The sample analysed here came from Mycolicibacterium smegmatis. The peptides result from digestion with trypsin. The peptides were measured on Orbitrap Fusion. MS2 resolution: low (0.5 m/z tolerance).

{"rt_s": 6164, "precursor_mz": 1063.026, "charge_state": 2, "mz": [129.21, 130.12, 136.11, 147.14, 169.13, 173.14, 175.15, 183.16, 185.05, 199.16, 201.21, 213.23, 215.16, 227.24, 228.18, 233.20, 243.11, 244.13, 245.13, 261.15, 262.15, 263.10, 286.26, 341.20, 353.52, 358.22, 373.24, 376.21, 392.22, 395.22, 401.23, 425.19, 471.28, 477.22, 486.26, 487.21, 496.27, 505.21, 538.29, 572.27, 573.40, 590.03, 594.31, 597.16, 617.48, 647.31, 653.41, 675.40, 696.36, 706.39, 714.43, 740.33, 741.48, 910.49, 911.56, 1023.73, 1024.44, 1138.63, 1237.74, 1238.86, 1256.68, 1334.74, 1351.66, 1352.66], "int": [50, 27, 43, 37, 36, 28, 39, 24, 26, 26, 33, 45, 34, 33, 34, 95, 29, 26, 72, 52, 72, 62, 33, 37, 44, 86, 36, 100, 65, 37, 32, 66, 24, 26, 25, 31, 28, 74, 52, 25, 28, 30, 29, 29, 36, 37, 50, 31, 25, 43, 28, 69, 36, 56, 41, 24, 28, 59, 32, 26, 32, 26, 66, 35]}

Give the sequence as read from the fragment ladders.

Given a precursor m/z of 1063.026 and a charge of 2+, the neutral mass equals 2124.037 Da.

y ladder, read from the C-terminal end, beginning with water plus a proton (19.018):
y1 147.14: +128.12 = K/Q
y2 262.15: +115.01 = D
y3 425.19: +163.04 = Y
y4 538.29: +113.10 = L/I
y5 653.41: +115.12 = D
y6 740.33: +86.92 = S
y8 910.49: +170.16 = a gap (could be A + V, or G + L/I, in either order)
y9 1024.44: +113.95 = N
y10 1138.63: +114.19 = N
y11 1237.74: +99.11 = V
y12 1351.66: +113.92 = N
From the last y ion to the intact peptide (MH+): 773.38 = an unassigned stretch

b ions, from the N-terminus, starting at a proton (1.007):
b2 261.15: +260.14 = a gap (could be E + M, or F + L/I, or L/I + M(+15.99), or P + Y, in either order)
b3 376.21: +115.06 = D
b4 505.21: +129.00 = E
b6 675.40: +170.19 = a gap (could be A + V, or G + L/I, in either order)

The complement of y 1351.66 lies 98.99 from b 675.40: V

Together the steps give <260.14>DE<170.19>VNVNN<170.16>SDLYD(K/Q), with each open stretch written as its mass. Each L may be isoleucine.

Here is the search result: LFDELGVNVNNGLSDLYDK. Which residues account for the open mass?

Gap 260.14 -> LF (260.152)
Gap 170.19 -> LG (170.106)
Gap 170.16 -> GL (170.106)
Peptide mass: 2124.038 Da (calculated).

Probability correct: 99%
Fragment ions: 136.11 immonium Y | 147.14 y1 | 233.20 a2 | 243.11 b2-H2O | 261.15 b2 | 262.15 y2 | 358.22 b3-H2O | 376.21 b3 | 425.19 y3 | 477.22 a4 | 487.21 b4-H2O | 505.21 b4 | 538.29 y4 | 647.31 a6 | 653.41 y5 | 675.40 b6 | 740.33 y6 | 741.48 y6 iso1 | 910.49 y8 | 911.56 y8 iso1 | 1024.44 y9 | 1138.63 y10 | 1237.74 y11 | 1238.86 y11 iso1 | 1351.66 y12 | 1352.66 y12 iso1